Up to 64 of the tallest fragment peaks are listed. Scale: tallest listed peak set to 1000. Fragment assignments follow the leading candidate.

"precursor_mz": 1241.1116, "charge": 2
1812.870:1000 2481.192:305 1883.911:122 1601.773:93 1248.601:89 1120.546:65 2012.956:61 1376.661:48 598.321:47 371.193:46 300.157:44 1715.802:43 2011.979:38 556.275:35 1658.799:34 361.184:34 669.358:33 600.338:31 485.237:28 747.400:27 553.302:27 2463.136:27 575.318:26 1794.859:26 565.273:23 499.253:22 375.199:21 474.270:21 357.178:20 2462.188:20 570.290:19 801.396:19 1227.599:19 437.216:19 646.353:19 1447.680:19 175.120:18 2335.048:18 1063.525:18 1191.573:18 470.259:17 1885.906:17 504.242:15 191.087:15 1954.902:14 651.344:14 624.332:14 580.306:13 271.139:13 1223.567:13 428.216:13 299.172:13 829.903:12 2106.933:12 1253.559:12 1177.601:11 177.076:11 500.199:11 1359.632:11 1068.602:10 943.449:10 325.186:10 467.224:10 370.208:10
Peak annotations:
* 175.120 = y1
* 299.172 = int. AVGA
* 300.157 = b3
* 361.184 = y3
* 371.193 = b4
* 437.216 = int. PGGPGA
* 470.259 = b5
* 474.270 = y4
* 575.318 = y5
* 580.306 = b7-H2O
* 598.321 = b7
* 646.353 = y6
* 651.344 = b8-H2O
* 669.358 = b8
* 747.400 = y7
* 801.396 = y17 2+
* 829.903 = y18 2+
* 1063.525 = y10
* 1120.546 = y11
* 1191.573 = y12
* 1248.601 = y13
* 1359.632 = y14-NH3
* 1376.661 = y14
* 1601.773 = y17
* 1658.799 = y18
* 1715.802 = y19
* 1794.859 = y20-H2O
* 1812.870 = y20
* 1883.911 = y21
* 2011.979 = y23
Match: ALDAVGAAPGGPGAQGAGGC[Carbamidomethyl]VTATLGER (99%)
Calculated mass: 2480.2078 Da | Matched intensity: 69% | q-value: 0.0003 | Source protein: Leucine-binding protein domain-containing protein (SRIMR7_15760, A0ABY3Z196) | Protein's organism: Streptomyces rimosus

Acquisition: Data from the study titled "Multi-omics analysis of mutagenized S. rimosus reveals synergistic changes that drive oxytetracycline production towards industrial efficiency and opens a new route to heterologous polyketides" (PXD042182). The sample material stems from Streptomyces rimosus subsp. rimosus. Sample details: material: cells. The sample was digested using trypsin. Instrument: Q Exactive HF. The software merged each recognised isotope cluster into one peak at charge 1.